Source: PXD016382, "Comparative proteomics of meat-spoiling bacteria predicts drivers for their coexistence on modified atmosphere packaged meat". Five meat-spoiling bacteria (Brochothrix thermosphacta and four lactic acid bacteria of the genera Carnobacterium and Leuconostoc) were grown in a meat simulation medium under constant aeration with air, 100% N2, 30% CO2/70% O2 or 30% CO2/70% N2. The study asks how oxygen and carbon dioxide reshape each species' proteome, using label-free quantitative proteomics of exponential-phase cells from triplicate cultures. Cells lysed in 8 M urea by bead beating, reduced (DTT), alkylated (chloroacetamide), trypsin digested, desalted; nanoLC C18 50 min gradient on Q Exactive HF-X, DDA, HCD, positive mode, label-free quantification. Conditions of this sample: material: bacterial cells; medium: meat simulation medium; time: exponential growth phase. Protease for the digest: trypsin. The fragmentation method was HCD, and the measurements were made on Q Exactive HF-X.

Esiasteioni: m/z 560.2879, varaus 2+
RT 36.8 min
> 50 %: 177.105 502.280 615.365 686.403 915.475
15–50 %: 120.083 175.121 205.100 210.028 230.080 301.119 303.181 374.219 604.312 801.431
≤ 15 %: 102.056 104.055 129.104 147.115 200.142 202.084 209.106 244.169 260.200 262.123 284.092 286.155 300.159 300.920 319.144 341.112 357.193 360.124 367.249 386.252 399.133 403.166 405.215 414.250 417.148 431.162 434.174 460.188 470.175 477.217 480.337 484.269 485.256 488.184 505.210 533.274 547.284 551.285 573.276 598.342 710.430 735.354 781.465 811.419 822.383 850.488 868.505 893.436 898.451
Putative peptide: GFNDALQAQR (99%)
Mods: none; Molecular formula: C47H74N16O16; Theoretical neutral mass: 1118.5469 Da; Neutral mass: 1118.561 Da; Residues the ladder does not order: G1-F2
Peaks accounted for: 120.083 (imm. F), 175.121 (y1), 177.105 (a2), 202.084 (ND-CO internal), 205.100 (b2), 230.080 (ND internal), 262.123 (FN internal), 286.155 (y2-NH3), 300.159 (DAL internal), 301.119 (NDA internal), 303.181 (y2), 319.144 (b3), 357.193 (y3-NH3), 374.219 (y3), 417.148 (b4-NH3), 434.174 (b4), 477.217 (a5), 484.269 (y4-H2O), 485.256 (y4-NH3), 488.184 (b5-NH3), 502.280 (y4), 505.210 (b5), 551.285 (p-H2O^2), 598.342 (y5-NH3), 615.365 (y5), 686.403 (y6), 801.431 (y7), 898.451 (y8-NH3), 915.475 (y8)